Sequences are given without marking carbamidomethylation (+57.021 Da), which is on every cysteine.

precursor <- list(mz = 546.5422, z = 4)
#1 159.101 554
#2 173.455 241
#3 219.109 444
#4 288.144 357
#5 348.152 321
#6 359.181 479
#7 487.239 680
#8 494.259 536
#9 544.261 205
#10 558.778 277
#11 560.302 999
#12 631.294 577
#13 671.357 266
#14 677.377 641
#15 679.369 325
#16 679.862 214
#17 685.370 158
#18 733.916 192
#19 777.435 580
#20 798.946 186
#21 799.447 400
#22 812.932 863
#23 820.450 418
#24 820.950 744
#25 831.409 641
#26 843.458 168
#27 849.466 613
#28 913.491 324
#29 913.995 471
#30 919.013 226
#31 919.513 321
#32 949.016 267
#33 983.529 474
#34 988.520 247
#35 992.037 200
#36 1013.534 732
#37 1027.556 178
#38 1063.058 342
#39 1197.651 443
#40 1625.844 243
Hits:
#1 NSELVSPVKPERLSSGQAER, 99%
Precursor error: +2.5 ppm
Intensity explained: 82%
Cleavages seen: 14 of 19
Protein match: G protein-regulated inducer of neurite outgrowth 1 (Gprin1, Q3UNH4)
Measured neutral mass: 2182.140 Da
Matched peaks: c5 (560.302); z15(2+) (812.932); c15(2+) (820.950); c19(2+) (1013.534); z4 (487.239); c12(2+) (677.377); z8 (831.409); c16(2+) (849.466); c14(2+) (777.435); z6 (631.294); z1 (159.101); z9(2+) (494.259); z3 (359.181); z18(2+) (983.529); c17(2+) M+1 (913.995); c2 (219.109); c11 (1197.651); z2 (288.144); c17(2+) (913.491); c3 (348.152); z17(2+) M+1 (919.513); z10(2+) (558.778); c18(2+) (949.016); z12(2+) (671.357); z9+1 (988.520); z17(2+) (919.013); z5 (544.261); c13(2+) (733.916); c8 (843.458)

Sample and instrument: The sample was taken from Mus musculus. Sample conditions: run type: fraction series; strain: C57BL/6; material: cerebellum; extract: synaptosome fraction; treatment: DSSO cross-linking; fraction: SCX fraction 18. Proteins were cut into peptides with trypsin. Instrument: LTQ Orbitrap Elite; fragmentation: ETD.